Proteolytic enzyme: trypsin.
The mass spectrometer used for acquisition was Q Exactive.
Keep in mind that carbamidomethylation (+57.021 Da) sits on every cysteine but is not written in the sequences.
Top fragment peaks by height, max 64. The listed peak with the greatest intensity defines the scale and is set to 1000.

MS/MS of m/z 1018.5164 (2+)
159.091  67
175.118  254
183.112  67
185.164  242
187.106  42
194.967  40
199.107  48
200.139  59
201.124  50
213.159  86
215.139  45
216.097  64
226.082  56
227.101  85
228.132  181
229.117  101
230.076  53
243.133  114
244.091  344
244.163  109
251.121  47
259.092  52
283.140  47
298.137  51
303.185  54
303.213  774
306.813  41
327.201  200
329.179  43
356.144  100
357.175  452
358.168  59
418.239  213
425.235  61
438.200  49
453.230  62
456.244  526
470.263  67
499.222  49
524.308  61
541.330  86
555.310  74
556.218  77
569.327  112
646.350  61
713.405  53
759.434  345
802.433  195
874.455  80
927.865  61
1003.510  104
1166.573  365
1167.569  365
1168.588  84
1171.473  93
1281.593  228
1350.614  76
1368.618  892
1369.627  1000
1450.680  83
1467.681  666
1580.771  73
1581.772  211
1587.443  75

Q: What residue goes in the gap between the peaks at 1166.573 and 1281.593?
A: They sit 115.020 apart, and that matches aspartate (D) (residue mass 115.027).

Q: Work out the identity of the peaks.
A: [(175.118, "y(1) +R"), (303.213, "y(2) +K"), (418.239, "y(3) +D"), (646.350, "y(5) +LD"), (759.434, "y(6) +L"), (874.455, "y(7) +D"), (1003.510, "y(8) +E"), (1166.573, "y(9) +Y"), (1281.593, "y(10) +D"), (1368.618, "y(11) +S"), (1467.681, "y(12) +V"), (1580.771, "y(13) +L"), (213.159, "b(2) +VL"), (327.201, "b(3) +N"), (456.244, "b(4) +E"), (569.327, "b(5) +L"), (1350.614, "y(11)-H2O"), (185.164, "a(2)"), (541.330, "a(5)"), (187.106, "internal VS"), (200.139, "internal LN-CO"), (201.124, "internal DL-CO"), (215.139, "internal EL-CO"), (216.097, "internal NE-CO"), (226.082, "internal NE-H2O"), (228.132, "internal LN"), (229.117, "internal DL"), (243.133, "internal EL"), (244.091, "internal NE"), (357.175, "internal LNE"), (470.263, "internal LNEL"), (1167.569, "y(9) iso1"), (1369.627, "y(11) iso1")]

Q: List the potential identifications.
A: VLNELVSDYEDLLDDKR
Est. probability: 99%

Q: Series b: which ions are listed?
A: b2, b3, b4 and b5.

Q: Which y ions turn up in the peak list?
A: y1, y2, y3, y5, y6, y7, y8, y9, y10, y11, y12 and y13.